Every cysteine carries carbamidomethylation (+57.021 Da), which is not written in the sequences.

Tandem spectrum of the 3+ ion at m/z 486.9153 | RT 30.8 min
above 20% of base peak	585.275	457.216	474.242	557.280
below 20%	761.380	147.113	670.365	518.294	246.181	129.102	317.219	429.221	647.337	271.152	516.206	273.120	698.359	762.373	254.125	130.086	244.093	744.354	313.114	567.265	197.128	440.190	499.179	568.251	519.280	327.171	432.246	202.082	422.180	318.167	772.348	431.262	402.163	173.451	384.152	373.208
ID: NRGEQINESNAVK
Reliability: 99%
Mods: none | Molecular formula: C58H99N21O23 | Calculated mass: 1457.7223 Da | Precursor mass error: +1.2 ppm | Cleavages seen: 10 of 12 | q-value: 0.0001 | Species: Fusobacterium nucleatum | Stretches of unproven order: N1-R2, G3-E4
Ions assigned:
585.275  b5
457.216  b4
557.280  y10-H2O²⁺
761.380  y7
147.113  y1
670.365  a6
518.294  y5
246.181  y2
129.102  y1-H2O
317.219  y3
429.221  y8-NH3²⁺
647.337  y6
271.152  b2
273.120  int. SNA
698.359  b6
254.125  b2-NH3
130.086  y1-NH3
244.093  int. NE
744.354  y7-NH3
567.265  b5-H2O
440.190  b4-NH3
568.251  b5-NH3
202.082  int. SN
431.262  y4
402.163  int. ESNA

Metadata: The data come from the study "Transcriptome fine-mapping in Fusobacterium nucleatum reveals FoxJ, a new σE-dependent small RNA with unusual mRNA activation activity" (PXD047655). The sample comes from Fusobacterium nucleatum subsp. nucleatum ATCC 23726. The sample: strain: ATCC 23726; material: cells; genome: NZ_CP028109.1. Peptides were generated by digestion with trypsin. The fragmentation method was HCD, and the measurements were made on Orbitrap Fusion.